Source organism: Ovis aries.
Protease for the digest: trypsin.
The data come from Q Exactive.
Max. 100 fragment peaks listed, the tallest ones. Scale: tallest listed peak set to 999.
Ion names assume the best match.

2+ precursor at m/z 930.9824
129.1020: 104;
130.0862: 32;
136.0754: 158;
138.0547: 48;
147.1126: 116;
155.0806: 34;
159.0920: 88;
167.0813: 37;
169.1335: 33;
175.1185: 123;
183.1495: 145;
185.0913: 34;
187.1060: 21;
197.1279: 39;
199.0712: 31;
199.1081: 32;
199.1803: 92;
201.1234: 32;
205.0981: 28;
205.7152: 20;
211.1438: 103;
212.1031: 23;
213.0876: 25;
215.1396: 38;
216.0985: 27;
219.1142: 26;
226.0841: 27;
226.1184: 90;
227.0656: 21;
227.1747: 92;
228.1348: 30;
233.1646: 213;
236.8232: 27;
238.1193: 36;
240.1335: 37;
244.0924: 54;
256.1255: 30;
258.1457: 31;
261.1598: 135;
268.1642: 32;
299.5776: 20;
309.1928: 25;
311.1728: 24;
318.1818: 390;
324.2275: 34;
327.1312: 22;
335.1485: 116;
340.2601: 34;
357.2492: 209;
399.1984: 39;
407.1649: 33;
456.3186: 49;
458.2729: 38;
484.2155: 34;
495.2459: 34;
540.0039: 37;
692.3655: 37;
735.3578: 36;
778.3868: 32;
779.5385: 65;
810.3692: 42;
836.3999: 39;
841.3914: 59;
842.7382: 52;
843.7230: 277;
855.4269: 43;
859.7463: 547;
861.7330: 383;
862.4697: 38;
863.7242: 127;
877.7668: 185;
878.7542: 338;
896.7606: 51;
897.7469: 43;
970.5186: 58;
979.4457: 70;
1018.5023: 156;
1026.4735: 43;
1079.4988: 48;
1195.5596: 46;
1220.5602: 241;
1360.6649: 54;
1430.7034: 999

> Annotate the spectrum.
- 175.1185: y1 +R
- 458.2729: y4 +SPV
- 1018.5023: y8
- 1220.5602: y10 +SD
- 1430.7034: y12 +PL
- 261.1598: b2 +LF
- 318.1818: b3 +G
- 233.1646: a2
- 268.1642: int GLP
- 324.2275: int LPL
- 136.0754: imm. Y

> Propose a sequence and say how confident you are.
  LFGLPLSDYYAYSPVR | 99%